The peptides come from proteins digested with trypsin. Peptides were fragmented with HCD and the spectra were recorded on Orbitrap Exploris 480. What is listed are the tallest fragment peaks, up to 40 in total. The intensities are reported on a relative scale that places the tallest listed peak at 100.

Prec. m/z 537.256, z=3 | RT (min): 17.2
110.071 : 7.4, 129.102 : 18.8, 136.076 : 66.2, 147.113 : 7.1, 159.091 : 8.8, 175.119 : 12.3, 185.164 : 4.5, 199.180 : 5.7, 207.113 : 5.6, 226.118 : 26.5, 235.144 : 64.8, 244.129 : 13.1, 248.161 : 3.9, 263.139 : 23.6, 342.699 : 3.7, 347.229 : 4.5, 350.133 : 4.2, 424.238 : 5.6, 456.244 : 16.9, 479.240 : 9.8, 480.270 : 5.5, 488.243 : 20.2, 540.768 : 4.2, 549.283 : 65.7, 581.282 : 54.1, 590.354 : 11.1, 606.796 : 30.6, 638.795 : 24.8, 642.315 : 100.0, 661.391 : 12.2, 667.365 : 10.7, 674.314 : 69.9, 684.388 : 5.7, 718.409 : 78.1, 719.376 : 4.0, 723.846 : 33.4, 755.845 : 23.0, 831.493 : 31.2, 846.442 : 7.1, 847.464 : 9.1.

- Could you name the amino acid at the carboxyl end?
  Arginine, i.e. R.

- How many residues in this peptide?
  Number of residues: 14.

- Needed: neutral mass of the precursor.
  The m/z less the proton mass (1.00728), all multiplied by 3, is 1608.746 Da.

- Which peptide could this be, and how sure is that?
  VYADWGSM[+15.9949]PANARR
Est. probability: 0.99

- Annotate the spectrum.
  642.315: y12-CH4SO^2 | 674.314: y12^2 | 136.076: immonium Y | 549.283: y10-CH4SO^2 | 235.144: a2 | 581.282: y10^2 | 723.846: y13-CH4SO^2 | 606.796: y11-CH4SO^2 | 638.795: y11^2 | 263.139: b2 | 755.845: y13^2 | 488.243: y9^2 | 456.244: y9-CH4SO^2 | 175.119: y1 | 667.365: y6-NH3 | 479.240: y9-H2O^2 | 159.091: immonium W | 684.388: y6 | 350.133: int. YAD | 342.699: y6^2
Further peaks fit a co-eluting peptide: GSVIGAGSVVTK (2+, m/z 537.81): 147.113: y1 | 244.129: b3 | 248.161: y2 | 347.229: y3 | 590.354: y6 | 661.391: y7 | 718.409: y8 | 831.493: y9